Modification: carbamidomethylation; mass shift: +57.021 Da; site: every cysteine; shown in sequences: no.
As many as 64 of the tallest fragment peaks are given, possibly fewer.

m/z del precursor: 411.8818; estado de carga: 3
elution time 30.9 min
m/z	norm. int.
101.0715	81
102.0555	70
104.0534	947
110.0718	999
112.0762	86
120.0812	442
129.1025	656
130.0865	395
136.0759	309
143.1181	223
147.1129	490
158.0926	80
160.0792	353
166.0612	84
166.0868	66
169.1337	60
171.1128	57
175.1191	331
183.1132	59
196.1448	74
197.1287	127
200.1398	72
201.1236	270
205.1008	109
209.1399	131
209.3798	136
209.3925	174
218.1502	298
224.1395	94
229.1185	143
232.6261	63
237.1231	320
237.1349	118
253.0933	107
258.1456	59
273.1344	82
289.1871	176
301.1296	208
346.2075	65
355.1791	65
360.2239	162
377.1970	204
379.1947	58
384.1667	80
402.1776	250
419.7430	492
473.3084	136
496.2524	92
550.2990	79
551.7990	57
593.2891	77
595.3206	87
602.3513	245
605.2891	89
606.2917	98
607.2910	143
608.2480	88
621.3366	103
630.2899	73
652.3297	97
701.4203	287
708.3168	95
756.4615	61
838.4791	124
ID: MTYHVELAAAK, 99%
Modified residues: none; Elemental formula: C55H88N14O16S; Matched intensity: 61%; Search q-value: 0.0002; Neutral mass: 1232.624 Da
Explained peaks: immonium E 102.0555, immonium M 104.0534, immonium H 110.0718, y(1)-H2O 129.1025, y(1)-NH3 130.0865, immonium Y 136.0759, y(1) 147.1129, y(2)-H2O 200.1398, y(2)-NH3 201.1236, a(2) 205.1008, HV-CO internal 209.1399, y(2) 218.1502, VE internal 229.1185, HV internal 237.1349, YH-CO internal 273.1344, y(3) 289.1871, YH internal 301.1296, y(4) 360.2239, TYH-H2O internal 384.1667, TYH internal 402.1776, y(8)²⁺ 419.7430, y(5) 473.3084, y(10)²⁺ 551.7990, y(6) 602.3513, y(7) 701.4203, y(8) 838.4791

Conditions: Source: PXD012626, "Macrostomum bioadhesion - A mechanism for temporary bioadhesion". The sample was prepared from Macrostomum lignano. Protein digestion was performed with trypsin. Spectra were acquired by HCD fragmentation; the instrument was Q Exactive.